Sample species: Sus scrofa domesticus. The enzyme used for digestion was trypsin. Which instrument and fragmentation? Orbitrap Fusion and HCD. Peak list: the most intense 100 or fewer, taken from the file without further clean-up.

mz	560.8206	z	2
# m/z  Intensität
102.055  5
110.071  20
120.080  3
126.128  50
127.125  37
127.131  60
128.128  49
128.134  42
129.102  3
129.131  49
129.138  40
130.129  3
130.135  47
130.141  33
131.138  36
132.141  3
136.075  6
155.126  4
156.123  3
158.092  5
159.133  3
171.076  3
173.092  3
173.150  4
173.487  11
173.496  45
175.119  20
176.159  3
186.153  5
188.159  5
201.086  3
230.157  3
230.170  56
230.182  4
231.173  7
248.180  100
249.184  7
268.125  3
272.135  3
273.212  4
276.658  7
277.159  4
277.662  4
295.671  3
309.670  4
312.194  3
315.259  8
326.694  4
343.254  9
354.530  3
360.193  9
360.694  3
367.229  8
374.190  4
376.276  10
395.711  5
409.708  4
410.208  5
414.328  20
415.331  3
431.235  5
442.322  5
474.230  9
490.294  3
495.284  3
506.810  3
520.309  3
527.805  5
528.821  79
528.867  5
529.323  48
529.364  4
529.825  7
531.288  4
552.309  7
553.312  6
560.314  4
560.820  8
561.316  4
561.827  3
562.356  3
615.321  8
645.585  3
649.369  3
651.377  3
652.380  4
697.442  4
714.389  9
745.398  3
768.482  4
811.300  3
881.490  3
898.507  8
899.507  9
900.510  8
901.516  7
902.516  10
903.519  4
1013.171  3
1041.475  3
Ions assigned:
y1 +R	175.119
y4 +AAN	431.235
b1 +(tmt)-L	343.254
b2 +V	442.322
y1-NH3	158.092
y2-NH3	272.135
y6-CH4SO	615.321
y7-CH4SO	714.389
b5-CH4SO	697.442
b6-CH4SO	768.482
a1	315.259
a2	414.328
precursor-CH4SO(2+)	528.821
precursor-NH3(2+)	552.309
precursor(2+)	560.820
tag ion	230.170
tag reporter	126.128
tag reporter	127.125
tag reporter	127.131
tag reporter	128.128
tag reporter	128.134
tag reporter	129.131
tag reporter	129.138
tag reporter	130.129
tag reporter	130.135
tag reporter	130.141
tag reporter	131.138
tag reporter+i	132.141
tag ion+i	231.173
a2+i	415.331
precursor-CH4SO(2+)+i	529.323
precursor-CH4SO(2+)+2i	529.825
precursor(2+)+i	561.316
Potential peptides:
1) (tmt)-LVM(ox)TAANR - fairly high, 90%
Formula: C44[13C]4H86N13[15N]O14S | Calculated mass: 1119.6273 Da | Error: -0.6 ppm | Matched intensity: 63% | Backbone bonds with an ion: 4 of 7